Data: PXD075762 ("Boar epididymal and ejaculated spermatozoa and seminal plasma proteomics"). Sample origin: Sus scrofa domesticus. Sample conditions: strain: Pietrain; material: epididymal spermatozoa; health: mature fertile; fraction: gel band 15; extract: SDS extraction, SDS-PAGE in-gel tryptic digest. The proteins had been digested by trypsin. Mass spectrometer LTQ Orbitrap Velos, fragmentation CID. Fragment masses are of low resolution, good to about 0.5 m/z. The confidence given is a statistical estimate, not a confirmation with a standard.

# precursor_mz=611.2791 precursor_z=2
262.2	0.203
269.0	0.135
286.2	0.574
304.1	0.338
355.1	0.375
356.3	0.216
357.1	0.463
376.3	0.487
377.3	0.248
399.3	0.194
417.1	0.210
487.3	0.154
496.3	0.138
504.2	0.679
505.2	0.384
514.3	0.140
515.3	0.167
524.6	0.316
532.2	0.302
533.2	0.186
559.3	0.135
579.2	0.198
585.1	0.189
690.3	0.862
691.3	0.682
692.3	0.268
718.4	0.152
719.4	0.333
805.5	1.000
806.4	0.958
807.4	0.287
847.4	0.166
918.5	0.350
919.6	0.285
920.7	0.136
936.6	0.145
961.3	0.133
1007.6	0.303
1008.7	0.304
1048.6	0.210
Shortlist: {"SSELDWQNSR": "99%"}
Mods: none
Molecular formula: C50H76N16O20
Theoretical neutral mass: 1220.5422 Da
Error: +1.2 ppm
Share of listed intensity explained: 46%
Observed mass: 1220.544 Da
Order taken from the database: S9-R10
Fragment ions: {"y2": 262.2, "b3-18": 286.2, "b3": 304.1, "y3": 376.3, "b4-18": 399.3, "b4": 417.1, "y4-17": 487.3, "y4": 504.2, "b5-18": 514.3, "y8(2+)": 524.6, "b5": 532.2, "y5": 690.3, "b6": 718.4, "y6": 805.5, "y7": 918.5}